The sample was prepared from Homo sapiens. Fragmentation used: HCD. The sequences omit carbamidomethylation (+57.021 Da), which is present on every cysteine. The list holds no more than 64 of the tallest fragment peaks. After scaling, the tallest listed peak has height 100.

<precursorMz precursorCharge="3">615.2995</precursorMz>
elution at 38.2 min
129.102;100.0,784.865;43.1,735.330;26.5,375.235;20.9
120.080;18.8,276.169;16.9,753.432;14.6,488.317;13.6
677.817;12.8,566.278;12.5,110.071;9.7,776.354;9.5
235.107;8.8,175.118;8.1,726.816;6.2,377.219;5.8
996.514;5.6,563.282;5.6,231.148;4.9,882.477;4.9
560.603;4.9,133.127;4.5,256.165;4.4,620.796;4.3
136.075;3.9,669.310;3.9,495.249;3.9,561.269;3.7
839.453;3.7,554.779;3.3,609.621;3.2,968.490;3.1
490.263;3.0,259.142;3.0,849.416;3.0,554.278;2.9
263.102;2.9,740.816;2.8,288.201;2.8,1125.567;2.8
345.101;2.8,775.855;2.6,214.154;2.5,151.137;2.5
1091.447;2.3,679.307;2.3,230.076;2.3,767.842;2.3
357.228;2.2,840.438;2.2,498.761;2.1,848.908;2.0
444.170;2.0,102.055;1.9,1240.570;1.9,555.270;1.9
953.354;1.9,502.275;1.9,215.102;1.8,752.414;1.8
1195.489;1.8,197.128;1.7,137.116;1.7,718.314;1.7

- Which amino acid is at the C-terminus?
  R = arginine.

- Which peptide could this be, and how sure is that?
  * FKVDNDENEHQLSLR | 0.99

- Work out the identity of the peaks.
  E immonium 102.055
H immonium 110.071
F immonium 120.080
y1 175.118
int. VD 215.102
int. DN 230.076
b2-NH3 259.142
b2 276.169
y2 288.201
int. DND 345.101
b3-H2O 357.228
b3 375.235
y6++ 377.219
int. VDND 444.170
y4 488.317
b4 490.263
y8++ 498.761
y9-H2O++ 554.278
y9-H2O++ 13C 554.779
y9++ 563.282
y14+++ 566.278
precursor-NH3+++ 609.621
y10++ 620.796
y11-NH3++ 669.310
y11++ 677.817
b12-NH3++ 726.816
b12++ 735.330
y6 753.432
y13-H2O++ 775.855
y13-NH3++ 776.354
y13++ 784.865
y14++ 848.908
y14++ 13C 849.416
y7 882.477
y8 996.514
b9 1091.447
y9 1125.567
y10 1240.570